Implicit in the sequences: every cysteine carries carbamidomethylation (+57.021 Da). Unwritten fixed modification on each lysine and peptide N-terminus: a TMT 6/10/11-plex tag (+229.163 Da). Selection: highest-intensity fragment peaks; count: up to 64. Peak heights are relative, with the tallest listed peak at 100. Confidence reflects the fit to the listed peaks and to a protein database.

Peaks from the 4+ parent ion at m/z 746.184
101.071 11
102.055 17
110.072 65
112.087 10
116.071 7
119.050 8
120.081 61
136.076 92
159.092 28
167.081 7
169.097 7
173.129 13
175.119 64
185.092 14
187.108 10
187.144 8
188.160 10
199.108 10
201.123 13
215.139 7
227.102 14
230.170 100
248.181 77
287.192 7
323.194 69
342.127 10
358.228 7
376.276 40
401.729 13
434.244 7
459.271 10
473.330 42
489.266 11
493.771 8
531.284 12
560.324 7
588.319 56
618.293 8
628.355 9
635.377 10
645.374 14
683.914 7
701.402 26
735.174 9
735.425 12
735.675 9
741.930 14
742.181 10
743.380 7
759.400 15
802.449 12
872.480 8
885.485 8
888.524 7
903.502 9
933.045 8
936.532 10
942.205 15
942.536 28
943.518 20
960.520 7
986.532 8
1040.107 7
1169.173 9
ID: GATEITTTITKLSFVTVDSNLRR, probability 99%
Chemical formula: C125[13C]8H227N33[15N]2O41
Explained intensity: 46%
Bond coverage: 12 of 22
From protein: Alpha-2-macroglobulin (A2M, Q7SIH1)
Position in protein: 339-361
Organism: Bos taurus
Peak identities:
102.055 E immonium
112.087 R-NH3 immonium
120.081 F immonium
175.119 y1
230.170 tag ion
287.192 b1
323.194 y5(2+)
358.228 b2
459.271 b3
560.324 a4
588.319 b4
628.355 y5-NH3
645.374 y5
701.402 b5
741.930 prec-NH3(4+)
742.181 prec-NH3(4+) iso1
743.380 y6-NH3
802.449 b6
885.485 b7-H2O
888.524 b13(2+)
903.502 b7
933.045 y14(2+)
936.532 b22(3+)
960.520 y8
986.532 b8-H2O
1040.107 y16(2+)
1169.173 b18(2+)

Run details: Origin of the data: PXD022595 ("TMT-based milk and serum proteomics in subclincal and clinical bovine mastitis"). The sample was obtained from Bos taurus. Sample details: material: serum. Digestion protease: trypsin. These spectra were measured on Q Exactive.